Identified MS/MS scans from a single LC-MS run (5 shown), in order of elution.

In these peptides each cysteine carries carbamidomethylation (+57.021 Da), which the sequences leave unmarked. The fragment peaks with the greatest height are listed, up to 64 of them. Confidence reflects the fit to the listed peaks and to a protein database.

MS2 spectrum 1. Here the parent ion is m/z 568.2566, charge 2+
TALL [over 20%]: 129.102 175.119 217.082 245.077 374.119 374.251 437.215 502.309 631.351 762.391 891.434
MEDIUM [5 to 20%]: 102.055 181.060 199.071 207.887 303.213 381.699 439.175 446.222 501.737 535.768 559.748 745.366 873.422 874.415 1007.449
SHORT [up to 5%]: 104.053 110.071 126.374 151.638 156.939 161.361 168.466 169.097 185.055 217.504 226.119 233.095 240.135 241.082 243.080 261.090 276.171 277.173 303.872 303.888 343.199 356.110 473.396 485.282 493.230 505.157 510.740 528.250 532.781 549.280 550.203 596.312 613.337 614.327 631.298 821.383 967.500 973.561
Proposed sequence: DEEMEQAKR
Match probability: 99%
Lower-ranked matches: none
Error: +1.0 ppm
Intensity explained: 79%
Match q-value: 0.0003
Explained peaks: 175.119 [y(1)] | 303.213 [y(2)] | 374.251 [y(3)] | 502.309 [y(4)] | 631.351 [y(5)] | 762.391 [y(6)] | 381.699 [y(6)++] | 891.434 [y(7)] | 446.222 [y(7)++] | 510.740 [y(8)++] | 245.077 [b(2)] | 374.119 [b(3)] | 505.157 [b(4)] | 485.282 [y(4)-NH3] | 613.337 [y(5)-H2O] | 614.327 [y(5)-NH3] | 745.366 [y(6)-NH3] | 873.422 [y(7)-H2O] | 874.415 [y(7)-NH3] | 437.215 [y(7)-H2O++] | 501.737 [y(8)-H2O++] | 356.110 [b(3)-H2O] | 217.082 [a(2)] | 233.095 [int EM-CO] | 243.080 [int EM-H2O] | 261.090 [int EM] | 102.055 [immonium E] | 104.053 [immonium M]

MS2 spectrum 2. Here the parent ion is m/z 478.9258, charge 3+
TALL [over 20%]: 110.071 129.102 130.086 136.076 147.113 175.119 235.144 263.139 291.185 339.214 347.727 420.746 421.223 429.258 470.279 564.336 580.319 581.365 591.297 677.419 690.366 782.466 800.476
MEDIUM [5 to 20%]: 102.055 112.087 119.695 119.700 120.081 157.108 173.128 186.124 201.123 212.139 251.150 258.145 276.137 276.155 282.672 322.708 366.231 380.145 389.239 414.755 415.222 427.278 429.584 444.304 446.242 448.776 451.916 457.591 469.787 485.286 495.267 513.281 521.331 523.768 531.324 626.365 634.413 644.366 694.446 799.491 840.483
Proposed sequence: M(+15.99)KGLNGKVSDLEK
Match probability: 99%
Lower-ranked matches: none
Error: +0.5 ppm
Intensity explained: 24%
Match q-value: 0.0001
Explained peaks: 147.113 [y(1)] | 276.155 [y(2)] | 389.239 [y(3)] | 591.297 [y(5)] | 690.366 [y(6)] | 495.267 [y(9)++] | 644.366 [y(12)++] | 276.137 [b(2)] | 446.242 [b(4)] | 523.768 [b(10)++] | 129.102 [y(1)-H2O] | 130.086 [y(1)-NH3] | 258.145 [y(2)-H2O] | 212.139 [b(2)-CH4SO] | 457.591 [precursor-CH4SO+++] | 102.055 [immonium E]
Likely also present: VYLHLRR, charge 2, m/z 478.79; its peaks: 175.119 [y(1)] | 263.139 [b(2)] | 444.304 [y(3)] | 513.281 [b(4)] | 581.365 [y(4)] | 626.365 [b(5)] | 694.446 [y(5)] | 782.466 [b(6)]

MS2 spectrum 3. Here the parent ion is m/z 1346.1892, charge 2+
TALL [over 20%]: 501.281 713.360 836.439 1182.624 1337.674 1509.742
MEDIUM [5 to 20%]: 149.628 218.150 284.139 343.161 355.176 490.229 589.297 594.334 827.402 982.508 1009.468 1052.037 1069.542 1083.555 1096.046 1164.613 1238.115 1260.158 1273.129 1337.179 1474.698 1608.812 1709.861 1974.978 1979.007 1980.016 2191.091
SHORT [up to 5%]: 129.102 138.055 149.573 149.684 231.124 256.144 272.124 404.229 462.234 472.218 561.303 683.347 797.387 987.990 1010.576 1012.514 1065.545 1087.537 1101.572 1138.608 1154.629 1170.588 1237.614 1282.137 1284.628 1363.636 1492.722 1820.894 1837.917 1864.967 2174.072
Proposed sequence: GDVAFVKHQTVPQNTGGKNPDPWAK
Match probability: 99%
Lower-ranked matches: none
Error: +2.7 ppm
Intensity explained: 89%
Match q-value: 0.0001
Explained peaks: 218.150 [y(2)] | 404.229 [y(3)] | 501.281 [y(4)] | 713.360 [y(6)] | 827.402 [y(7)] | 1012.514 [y(9)] | 1069.542 [y(10)] | 1170.588 [y(11)] | 1284.628 [y(12)] | 1509.742 [y(14)] | 1608.812 [y(15)] | 1709.861 [y(16)] | 1837.917 [y(17)] | 1974.978 [y(18)] | 987.990 [y(18)++] | 1052.037 [y(19)++] | 1101.572 [y(20)++] | 1260.158 [y(23)++] | 272.124 [b(3)] | 343.161 [b(4)] | 490.229 [b(5)] | 589.297 [b(6)] | 982.508 [b(9)] | 1083.555 [b(10)] | 1182.624 [b(11)] | 1864.967 [b(18)] | 1979.007 [b(19)] | 2191.091 [b(21)] | 1096.046 [b(21)++] | 1237.614 [b(23)++] | 1273.129 [b(24)++] | 129.102 [y(1)-H2O] | 1492.722 [y(14)-NH3] | 1820.894 [y(17)-NH3] | 472.218 [b(5)-H2O] | 836.439 [b(8)-H2O] | 1065.545 [b(10)-H2O] | 1164.613 [b(11)-H2O] | 2174.072 [b(21)-NH3] | 1087.537 [b(21)-NH3++] | 462.234 [a(5)] | 561.303 [a(6)] | 1154.629 [a(11)] | 1337.179 [precursor-H2O++] | 1337.674 [precursor-NH3++] | 256.144 [int PW-CO] | 284.139 [int PW] | 355.176 [int PWA] | 1238.115 [b(23)++ 13C] | 1980.016 [b(19) 13C]

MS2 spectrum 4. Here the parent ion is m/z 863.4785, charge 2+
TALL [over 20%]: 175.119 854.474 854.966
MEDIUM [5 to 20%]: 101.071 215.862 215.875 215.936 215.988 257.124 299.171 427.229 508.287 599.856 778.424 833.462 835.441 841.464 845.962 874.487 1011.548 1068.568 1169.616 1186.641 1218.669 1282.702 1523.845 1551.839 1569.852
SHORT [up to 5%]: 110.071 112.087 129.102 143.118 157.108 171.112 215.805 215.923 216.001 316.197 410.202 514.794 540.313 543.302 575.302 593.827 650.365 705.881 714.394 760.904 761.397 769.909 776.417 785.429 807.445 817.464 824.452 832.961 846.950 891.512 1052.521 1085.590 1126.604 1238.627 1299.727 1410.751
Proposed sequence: GLQQITGHGGLRGYLR
Match probability: 99%
Lower-ranked matches: none
Error: -0.6 ppm
Intensity explained: 74%
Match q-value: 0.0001
Explained peaks: 175.119 [y(1)] | 508.287 [y(4)] | 891.512 [y(8)] | 514.794 [y(9)++] | 1085.590 [y(10)] | 543.302 [y(10)++] | 1186.641 [y(11)] | 593.827 [y(11)++] | 1299.727 [y(12)] | 650.365 [y(12)++] | 714.394 [y(13)++] | 778.424 [y(14)++] | 171.112 [b(2)] | 299.171 [b(3)] | 427.229 [b(4)] | 540.313 [b(5)] | 835.441 [b(8)] | 1218.669 [b(12)] | 1551.839 [b(15)] | 776.417 [b(15)++] | 157.108 [y(1)-H2O] | 817.464 [y(7)-NH3] | 874.487 [y(8)-NH3] | 1011.548 [y(9)-NH3] | 1068.568 [y(10)-NH3] | 1169.616 [y(11)-NH3] | 1282.702 [y(12)-NH3] | 1410.751 [y(13)-NH3] | 705.881 [y(13)-NH3++] | 769.909 [y(14)-NH3++] | 410.202 [b(4)-NH3] | 143.118 [a(2)] | 807.445 [a(8)] | 1523.845 [a(15)] | 854.474 [precursor-H2O++] | 854.966 [precursor-NH3++] | 257.124 [int QQ] | 101.071 [immonium Q] | 110.071 [immonium H] | 112.087 [immonium R-NH3]

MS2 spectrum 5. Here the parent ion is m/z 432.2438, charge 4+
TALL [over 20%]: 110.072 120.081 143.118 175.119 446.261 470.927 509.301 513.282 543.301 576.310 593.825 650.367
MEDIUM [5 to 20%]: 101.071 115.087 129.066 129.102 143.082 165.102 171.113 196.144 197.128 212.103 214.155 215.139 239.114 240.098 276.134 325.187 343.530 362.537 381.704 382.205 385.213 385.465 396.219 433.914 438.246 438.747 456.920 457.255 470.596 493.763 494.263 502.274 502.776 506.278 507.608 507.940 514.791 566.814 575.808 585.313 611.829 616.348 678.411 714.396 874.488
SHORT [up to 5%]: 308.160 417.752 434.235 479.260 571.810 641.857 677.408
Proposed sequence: GLQQITGHGGLRGYLR
Match probability: 99%
Lower-ranked matches: none
Error: +1.5 ppm
Intensity explained: 52%
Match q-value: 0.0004
Explained peaks: 175.119 [y(1)] | 417.752 [y(7)++] | 446.261 [y(8)++] | 514.791 [y(9)++] | 343.530 [y(9)+++] | 543.301 [y(10)++] | 362.537 [y(10)+++] | 593.825 [y(11)++] | 396.219 [y(11)+++] | 650.367 [y(12)++] | 433.914 [y(12)+++] | 714.396 [y(13)++] | 171.113 [b(2)] | 434.235 [y(3)-NH3] | 874.488 [y(8)-NH3] | 506.278 [y(9)-NH3++] | 585.313 [y(11)-NH3++] | 641.857 [y(12)-NH3++] | 143.118 [a(2)] | 197.128 [int IT-H2O] | 215.139 [int IT] | 101.071 [immonium Q] | 110.072 [immonium H]

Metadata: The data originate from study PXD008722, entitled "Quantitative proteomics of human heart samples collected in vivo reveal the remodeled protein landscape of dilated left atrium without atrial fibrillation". Taxon: Homo sapiens. Sample conditions: material: right atrium biopsy; clinical group: mitral valve regurgitation; fraction: 6. Proteolytic enzyme: trypsin. These are HCD spectra acquired on Q Exactive.